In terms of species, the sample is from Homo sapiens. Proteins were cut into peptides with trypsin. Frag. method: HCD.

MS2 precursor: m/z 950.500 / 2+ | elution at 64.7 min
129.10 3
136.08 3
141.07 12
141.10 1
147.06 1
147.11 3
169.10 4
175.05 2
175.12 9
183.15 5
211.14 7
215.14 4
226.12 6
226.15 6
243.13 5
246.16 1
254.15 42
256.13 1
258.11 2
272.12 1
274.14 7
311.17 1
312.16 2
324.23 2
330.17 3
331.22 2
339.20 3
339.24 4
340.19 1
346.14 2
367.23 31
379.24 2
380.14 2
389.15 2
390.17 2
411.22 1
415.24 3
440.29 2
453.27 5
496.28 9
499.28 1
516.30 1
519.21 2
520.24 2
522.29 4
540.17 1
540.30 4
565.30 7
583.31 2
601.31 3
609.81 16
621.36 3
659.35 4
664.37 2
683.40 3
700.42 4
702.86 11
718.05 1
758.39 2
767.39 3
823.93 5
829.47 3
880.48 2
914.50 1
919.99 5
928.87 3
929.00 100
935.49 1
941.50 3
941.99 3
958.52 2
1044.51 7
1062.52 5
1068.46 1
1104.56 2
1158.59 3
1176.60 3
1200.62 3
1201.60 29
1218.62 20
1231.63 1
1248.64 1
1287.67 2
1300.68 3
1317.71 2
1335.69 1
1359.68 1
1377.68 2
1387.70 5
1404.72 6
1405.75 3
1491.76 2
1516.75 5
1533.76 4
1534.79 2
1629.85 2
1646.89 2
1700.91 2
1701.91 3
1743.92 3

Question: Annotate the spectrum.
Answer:
136.08,immonium Y
141.07,b1
175.12,y1
215.14,int LE-CO
226.15,a2
243.13,int LE
254.15,b2
312.16,int LES-H2O
330.17,int LES
331.22,y2
339.24,a3
367.23,b3
390.17,int PYE
496.28,b4
499.28,y4-NH3
516.30,y4
519.21,int PYEE
565.30,b5-H2O
583.31,b5
601.31,y10-NH3^2+
609.81,y10^2+
659.35,y11^2+
664.37,b6-H2O
683.40,y6-NH3
700.42,y6
702.86,y12^2+
767.39,y13^2+
823.93,y14^2+
829.47,y7
880.48,y15^2+
941.50,p-H2O^2+
941.99,p-NH3^2+
1200.62,y10-H2O
1201.60,y10-NH3
1218.62,y10
1387.70,y12-NH3
1404.72,y12
1516.75,y13-NH3
1533.76,y13

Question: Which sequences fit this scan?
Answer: [Carbamyl]-PLLESVPYEEALANRR [very high, 99%]

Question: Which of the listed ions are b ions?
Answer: b1, b2, b3, b4 and b5.

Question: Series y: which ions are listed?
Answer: y1, y2, y4, y6, y7, y10, y11, y12, y13, y14 and y15.

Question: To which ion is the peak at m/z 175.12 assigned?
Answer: The peak at m/z 175.12 is the ion y1, which here means the last residue (R), charge 1+.